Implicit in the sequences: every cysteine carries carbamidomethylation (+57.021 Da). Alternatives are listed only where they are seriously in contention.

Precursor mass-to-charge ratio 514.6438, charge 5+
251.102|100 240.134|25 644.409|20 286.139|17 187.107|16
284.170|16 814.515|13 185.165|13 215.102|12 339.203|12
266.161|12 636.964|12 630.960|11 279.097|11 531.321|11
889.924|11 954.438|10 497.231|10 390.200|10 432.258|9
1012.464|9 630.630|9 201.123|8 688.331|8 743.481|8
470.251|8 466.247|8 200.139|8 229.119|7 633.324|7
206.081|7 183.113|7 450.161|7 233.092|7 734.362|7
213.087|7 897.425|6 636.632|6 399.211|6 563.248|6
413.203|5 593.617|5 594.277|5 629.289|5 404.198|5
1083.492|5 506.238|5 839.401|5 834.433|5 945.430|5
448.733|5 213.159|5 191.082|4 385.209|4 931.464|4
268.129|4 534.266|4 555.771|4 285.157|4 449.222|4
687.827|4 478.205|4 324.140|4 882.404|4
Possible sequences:
1) DYGNIVETFRPGHADYTYWHK (confident)
Molecular formula: C119H161N31O34
Calculated mass: 2568.1822 Da
Backbone bonds with an ion: 14 of 20
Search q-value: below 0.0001
Protein: Chorismate synthase (aroC, Q1LPA2)
Residues: 94-114
Annotated peaks:
251.102: a2
266.161: y2-H2O
279.097: b2
284.170: y2
285.157: int GNI
449.222: y6^2
450.161: b4
470.251: y3
478.205: int PGHAD
534.266: int ETFR
563.248: b5
593.617: y14^3
633.324: y4
636.632: y15^3
636.964: y15^3 13C
687.827: y11^2
734.362: y5
839.401: y13^2
889.924: y14^2
897.425: y6
945.430: y15-H2O^2
954.438: y15^2
1012.464: y7
1083.492: y8
Probable second peptide in the scan: DVAVLVGSLR, charge 2, m/z 514.81; its peaks: b2 215.102, b3 286.139, b4 385.209, y4 432.258, y5 531.321, y6 644.409, y7 743.481, y8 814.515

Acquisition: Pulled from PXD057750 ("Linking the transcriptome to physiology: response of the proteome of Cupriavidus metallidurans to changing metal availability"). Sample species: Cupriavidus metallidurans CH34. Experimental condition: medium: Tris-buffered mineral salt medium with sodium gluconate. The protease used was trypsin. Precursors were fragmented using HCD; instrument: Orbitrap Exploris 480.